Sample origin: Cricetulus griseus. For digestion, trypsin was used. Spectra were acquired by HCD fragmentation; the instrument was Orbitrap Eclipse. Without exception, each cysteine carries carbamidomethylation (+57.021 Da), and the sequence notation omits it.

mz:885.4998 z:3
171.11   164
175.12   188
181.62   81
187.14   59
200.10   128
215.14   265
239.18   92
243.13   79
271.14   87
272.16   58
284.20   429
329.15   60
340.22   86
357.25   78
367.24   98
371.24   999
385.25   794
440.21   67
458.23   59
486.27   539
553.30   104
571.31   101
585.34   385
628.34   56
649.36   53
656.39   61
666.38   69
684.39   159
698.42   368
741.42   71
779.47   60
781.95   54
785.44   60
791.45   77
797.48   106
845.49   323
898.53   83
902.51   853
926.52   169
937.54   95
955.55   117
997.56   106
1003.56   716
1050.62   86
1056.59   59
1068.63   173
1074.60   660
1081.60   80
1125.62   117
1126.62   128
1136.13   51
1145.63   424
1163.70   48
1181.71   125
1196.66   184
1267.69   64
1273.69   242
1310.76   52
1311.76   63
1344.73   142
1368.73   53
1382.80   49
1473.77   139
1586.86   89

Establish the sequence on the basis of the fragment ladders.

The precursor has m/z 885.4998 and charge 3+, which gives a neutral mass of 2653.478 Da.

Take water plus a proton (19.018) as the start and read the y series from the C-terminus:
y1 175.12: +156.10 = R
y3 371.24: +196.12 = a mass that would fit P + V
y4 486.27: +115.03 = D
y5 585.34: +99.07 = V
y6 698.42: +113.08 = L/I
y7 845.49: +147.07 = F
y8 902.51: +57.02 = G
y9 1003.56: +101.05 = T
y10 1074.60: +71.04 = A
y11 1145.63: +71.03 = A
y12 1273.69: +128.06 = Q
y13 1344.73: +71.04 = A
y14 1473.77: +129.04 = E
y15 1586.86: +113.09 = L/I
Whole peptide (MH+) minus the last y ion: 1067.62 = residues not identified by this step

We read the b series from the N-terminus, starting from a proton (1.007):
b2 171.11: +170.10 = a mass that would fit A + V, or G + L/I
b3 284.20: +113.09 = L/I
b4 385.25: +101.05 = T
b? 741.42: +356.17 = residues not identified by this step
b? 955.55: +214.13 = a mass that would fit L/I + T
b? 1068.63: +113.08 = L/I
b? 1181.71: +113.08 = L/I
b? 1310.76: +129.05 = E

Combined: [170.10]LT[356.17][214.13]LLEAQAATGFLVD[196.12]R. These steps give only the mass of each gap. L = Leu or Ile.

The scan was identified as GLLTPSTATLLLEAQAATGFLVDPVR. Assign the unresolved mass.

- GL: calculated 170.106, observed 170.10
- PSTA: calculated 356.170, observed 356.17
- TL: calculated 214.132, observed 214.13
- PV: calculated 196.121, observed 196.12
The peptide's calculated mass is 2653.469 Da.

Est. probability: 99%
Identified fragments: b2 (171.11); y1 (175.12); internal LT-28 (187.14); internal AQ (200.10); internal LT (215.14); internal LE (243.13); internal AQA (271.14); b3 (284.20); internal EAQ (329.15); a4 (357.25); b4-18 (367.24); y3 (371.24); b4 (385.25); internal PSTAT (458.23); y4 (486.27); internal PSTATL (571.31); y5 (585.34); y12-18^2+ (628.34); y6 (698.42); b8 (741.42); y7 (845.49); y8 (902.51); b10-18 (937.54); b10 (955.55); y9 (1003.56); b11-18 (1050.62); y10-18 (1056.59); b11 (1068.63); y10 (1074.60); y22-18^2+ (1126.62); y11 (1145.63); b12-18 (1163.70); b12 (1181.71); y12 (1273.69); b13 (1310.76); b13 13C (1311.76); y13 (1344.73); y14 (1473.77); y15 (1586.86)